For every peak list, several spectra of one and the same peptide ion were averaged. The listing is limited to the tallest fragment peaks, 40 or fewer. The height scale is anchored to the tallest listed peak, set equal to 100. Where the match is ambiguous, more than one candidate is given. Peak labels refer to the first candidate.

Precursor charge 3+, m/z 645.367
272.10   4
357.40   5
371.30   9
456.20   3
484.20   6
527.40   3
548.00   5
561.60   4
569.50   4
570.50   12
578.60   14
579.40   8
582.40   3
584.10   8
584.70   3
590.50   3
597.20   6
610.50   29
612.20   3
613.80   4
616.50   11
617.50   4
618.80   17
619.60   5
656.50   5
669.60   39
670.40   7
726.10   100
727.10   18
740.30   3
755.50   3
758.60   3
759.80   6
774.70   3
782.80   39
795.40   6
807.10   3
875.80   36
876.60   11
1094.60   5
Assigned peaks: 357.40 = y3 | 527.40 = y5 | 656.50 = y6 | 755.50 = y7 | 1094.60 = y10 | 548.00 = y10++ | 669.60 = y12++ | 726.10 = y13++ | 782.80 = y14++ | 875.80 = y15++ | 584.10 = y15+++ | 616.50 = y16+++ | 371.30 = b3 | 484.20 = b4 | 597.20 = b5 | 590.50 = b10++ | 610.50 = y16-H2O+++
Match: SPWILSRPNQVEAVPIK - 99%
Modifications: none | Molecular formula: C89H144N24O24 | Explained intensity: 68% | Cleavages seen: 10 of 16 | Residues the ladder does not order: S6-R7, P8-Q10, A13-V14, P15-K17

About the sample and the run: Derived from Schizosaccharomyces pombe. MS2 fragmentation method: CID. Low-resolution MS/MS; allow 0.5 m/z on fragment masses.